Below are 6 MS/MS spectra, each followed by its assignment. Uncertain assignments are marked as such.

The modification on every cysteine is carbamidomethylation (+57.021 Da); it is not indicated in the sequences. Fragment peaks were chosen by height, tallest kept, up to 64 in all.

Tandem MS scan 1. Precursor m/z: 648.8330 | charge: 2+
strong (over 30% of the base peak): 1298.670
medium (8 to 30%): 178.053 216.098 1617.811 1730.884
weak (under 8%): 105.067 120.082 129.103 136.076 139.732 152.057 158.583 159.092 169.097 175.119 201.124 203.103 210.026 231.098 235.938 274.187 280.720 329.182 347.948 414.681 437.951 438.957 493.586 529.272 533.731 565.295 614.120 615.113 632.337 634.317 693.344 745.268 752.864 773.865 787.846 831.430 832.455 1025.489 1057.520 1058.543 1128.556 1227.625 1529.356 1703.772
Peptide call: APAPEYVPEAPR [90%]
Theoretical neutral mass: 1295.6510 Da
Fragment matches: immonium Y (136.076), b2 (169.097), y1 (175.119), y9++ (529.272), y7 (831.430), b10 (1025.489), y9 (1057.520), y10 (1128.556)

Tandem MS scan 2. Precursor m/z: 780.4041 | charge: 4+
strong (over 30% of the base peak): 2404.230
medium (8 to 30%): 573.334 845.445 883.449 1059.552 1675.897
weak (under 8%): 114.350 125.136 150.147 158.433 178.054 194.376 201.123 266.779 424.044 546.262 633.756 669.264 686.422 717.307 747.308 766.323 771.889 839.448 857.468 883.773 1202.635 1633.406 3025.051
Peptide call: ASSLLNEPQVDTSTPPKNAVPDAPRNPFR [60%]
Fragment matches: int SL (201.123), y7 (857.468), b17++ (883.449), y15 (1675.897), y22 (2404.230)

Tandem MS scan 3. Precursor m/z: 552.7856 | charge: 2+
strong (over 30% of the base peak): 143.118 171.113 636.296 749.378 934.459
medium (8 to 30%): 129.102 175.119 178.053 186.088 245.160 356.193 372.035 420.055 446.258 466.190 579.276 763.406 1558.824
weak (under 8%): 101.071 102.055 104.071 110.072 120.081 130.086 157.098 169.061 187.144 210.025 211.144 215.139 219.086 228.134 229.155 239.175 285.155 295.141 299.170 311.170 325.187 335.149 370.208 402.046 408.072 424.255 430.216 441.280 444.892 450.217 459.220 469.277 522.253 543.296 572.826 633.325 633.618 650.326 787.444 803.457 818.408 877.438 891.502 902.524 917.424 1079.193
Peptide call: AVGQLGLMCR [99%]
Theoretical neutral mass: 1103.5580 Da
Fragment matches: immonium Q (101.071), int VG-CO (129.102), a2 (143.118), int VG (157.098), b2 (171.113), y1 (175.119), int GQ (186.088), b3 (228.134), int VGQ (285.155), int GQL (299.170), y2 (335.149), b4 (356.193), a5 (441.280), y8-NH3++ (459.220), y3 (466.190), b5 (469.277), y4 (579.276), y5 (636.296), y6 (749.378), y7 (877.438), y8-NH3 (917.424), y8 (934.459)

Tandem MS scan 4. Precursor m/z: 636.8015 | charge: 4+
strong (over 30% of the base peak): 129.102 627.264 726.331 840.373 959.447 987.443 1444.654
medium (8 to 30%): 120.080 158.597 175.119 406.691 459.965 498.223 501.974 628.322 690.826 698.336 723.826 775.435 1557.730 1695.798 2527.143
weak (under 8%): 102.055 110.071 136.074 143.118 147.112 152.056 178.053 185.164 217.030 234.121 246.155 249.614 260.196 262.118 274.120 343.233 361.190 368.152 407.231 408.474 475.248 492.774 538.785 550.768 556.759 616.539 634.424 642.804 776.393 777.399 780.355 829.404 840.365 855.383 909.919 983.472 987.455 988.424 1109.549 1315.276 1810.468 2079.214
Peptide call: M(+15.99)RGHEVNFICADDAHGTPIM(+15.99)LK [99%]
Theoretical neutral mass: 2543.1719 Da
Fragment matches: immonium E (102.055), immonium H (110.071), immonium F (120.080), y1-H2O (129.102), y1 (147.112), int NF-CO (234.121), b4++ (249.614), y2 (260.196), int NF (262.118), int IC (274.120), y3-CH4SO (343.233), y3 (407.231), b4 (498.223), b9++ (550.768), b5 (627.264), a6 (698.336), b6 (726.331), y7 (775.435), b7 (840.373), y16++ (909.919), y17++ (959.447), b8 (987.443), y13 (1444.654), y14 (1557.730)

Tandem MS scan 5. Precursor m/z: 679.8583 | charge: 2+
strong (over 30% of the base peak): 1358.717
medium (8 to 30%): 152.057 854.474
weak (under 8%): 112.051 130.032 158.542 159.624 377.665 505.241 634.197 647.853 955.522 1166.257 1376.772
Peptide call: M(+15.99)QKTPAAEITPR [60%]
Fragment matches: b4 (505.241), y8 (854.474), y9 (955.522), parent (1358.717)

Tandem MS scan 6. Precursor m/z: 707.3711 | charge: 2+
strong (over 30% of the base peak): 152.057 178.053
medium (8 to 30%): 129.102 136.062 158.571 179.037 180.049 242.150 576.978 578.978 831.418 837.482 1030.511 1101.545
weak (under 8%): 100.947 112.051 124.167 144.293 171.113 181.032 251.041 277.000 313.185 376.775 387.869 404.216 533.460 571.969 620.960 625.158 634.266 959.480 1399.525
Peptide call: GIAAAAQGELAGADAK [90%]
Theoretical neutral mass: 1412.7260 Da
Fragment matches: y1-H2O (129.102), b2 (171.113), b3 (242.150), b4 (313.185), y4 (404.216), y9 (831.418), y10 (959.480), y11 (1030.511), y12 (1101.545)

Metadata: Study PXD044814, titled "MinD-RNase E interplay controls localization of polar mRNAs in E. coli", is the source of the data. The sample was obtained from Escherichia coli. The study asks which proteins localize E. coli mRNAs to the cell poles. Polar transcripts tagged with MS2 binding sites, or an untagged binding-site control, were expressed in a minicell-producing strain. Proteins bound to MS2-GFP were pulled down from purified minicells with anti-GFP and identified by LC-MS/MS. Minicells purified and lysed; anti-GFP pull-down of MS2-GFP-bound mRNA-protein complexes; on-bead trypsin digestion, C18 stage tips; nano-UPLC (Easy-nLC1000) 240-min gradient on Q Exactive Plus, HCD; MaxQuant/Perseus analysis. Proteins were digested with trypsin. Acquired on Q Exactive Plus. Fragment m/z values are singly charged equivalents where a charge could be assigned, and as recorded otherwise.